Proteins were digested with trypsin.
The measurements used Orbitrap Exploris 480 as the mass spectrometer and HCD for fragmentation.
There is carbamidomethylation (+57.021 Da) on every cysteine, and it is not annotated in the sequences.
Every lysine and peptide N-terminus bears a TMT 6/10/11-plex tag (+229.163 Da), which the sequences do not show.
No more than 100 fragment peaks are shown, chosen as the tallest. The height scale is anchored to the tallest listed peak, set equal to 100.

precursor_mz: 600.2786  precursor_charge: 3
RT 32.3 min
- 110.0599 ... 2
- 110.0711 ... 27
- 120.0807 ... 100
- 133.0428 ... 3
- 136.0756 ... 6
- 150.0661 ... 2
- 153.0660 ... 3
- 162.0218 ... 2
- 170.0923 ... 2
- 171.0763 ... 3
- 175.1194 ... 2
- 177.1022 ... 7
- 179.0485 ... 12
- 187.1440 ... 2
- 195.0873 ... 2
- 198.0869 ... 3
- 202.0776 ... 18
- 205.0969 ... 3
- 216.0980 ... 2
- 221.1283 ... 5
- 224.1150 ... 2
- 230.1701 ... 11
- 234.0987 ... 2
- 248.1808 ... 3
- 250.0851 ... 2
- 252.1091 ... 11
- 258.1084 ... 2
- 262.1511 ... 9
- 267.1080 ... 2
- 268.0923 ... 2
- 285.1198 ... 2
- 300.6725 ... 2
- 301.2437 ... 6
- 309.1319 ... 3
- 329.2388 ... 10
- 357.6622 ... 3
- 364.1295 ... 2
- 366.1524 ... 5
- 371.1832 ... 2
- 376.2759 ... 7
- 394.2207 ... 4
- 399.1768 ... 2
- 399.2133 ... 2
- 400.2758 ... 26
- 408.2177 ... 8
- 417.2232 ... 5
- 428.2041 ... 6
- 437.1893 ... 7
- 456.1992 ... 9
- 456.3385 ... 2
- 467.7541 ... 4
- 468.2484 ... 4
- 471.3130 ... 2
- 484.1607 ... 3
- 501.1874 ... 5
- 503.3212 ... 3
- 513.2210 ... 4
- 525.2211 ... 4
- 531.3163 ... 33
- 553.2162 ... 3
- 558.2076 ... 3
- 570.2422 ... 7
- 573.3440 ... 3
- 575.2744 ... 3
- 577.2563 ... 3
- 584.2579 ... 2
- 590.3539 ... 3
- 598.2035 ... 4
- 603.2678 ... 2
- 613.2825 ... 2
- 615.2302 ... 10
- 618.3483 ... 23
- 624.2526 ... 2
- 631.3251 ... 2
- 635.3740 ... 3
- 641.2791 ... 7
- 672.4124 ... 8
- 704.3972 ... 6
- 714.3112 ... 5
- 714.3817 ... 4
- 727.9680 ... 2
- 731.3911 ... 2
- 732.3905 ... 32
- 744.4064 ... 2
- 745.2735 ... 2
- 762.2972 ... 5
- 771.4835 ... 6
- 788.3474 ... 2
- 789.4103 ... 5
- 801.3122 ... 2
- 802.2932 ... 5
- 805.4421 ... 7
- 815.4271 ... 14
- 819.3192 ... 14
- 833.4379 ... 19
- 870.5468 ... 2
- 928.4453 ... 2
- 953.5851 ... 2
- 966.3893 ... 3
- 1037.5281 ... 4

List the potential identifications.
VAMSNTFGFGGHNAC
Confidence: high
Other candidates: none found

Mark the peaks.
110.0711 [imm H], 120.0807 [imm F], 133.0428 [imm C(cam)], 177.1022 [int FG-CO], 179.0485 [y1], 195.0873 [int GH], 198.0869 [int NT-H2O], 205.0969 [int FG], 216.0980 [int NT], 224.1150 [int HN-CO], 230.1701 [whole tag], 250.0851 [y2], 252.1091 [int HN], 301.2437 [a1], 309.1319 [int GHN], 329.2388 [b1], 364.1295 [y3], 366.1524 [int GGHN], 399.1768 [int FGGH], 400.2758 [b2], 484.1607 [y4-NH3], 501.1874 [y4], 503.3212 [a3], 525.2211 [y10-H2O^2], 531.3163 [b3], 558.2076 [y5], 590.3539 [a4], 598.2035 [y6-NH3], 615.2302 [y6], 618.3483 [b4], 704.3972 [a5], 714.3817 [b5-H2O], 732.3905 [b5], 745.2735 [y7-NH3], 762.2972 [y7], 802.2932 [y8-NH3], 805.4421 [a6], 815.4271 [b6-H2O], 819.3192 [y8], 833.4379 [b6], 966.3893 [y9], 1037.5281 [b8]

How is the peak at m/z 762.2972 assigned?
That's y7 at m/z 762.2972, in other words the last 7 residues (FGGHNAC), charge 1+.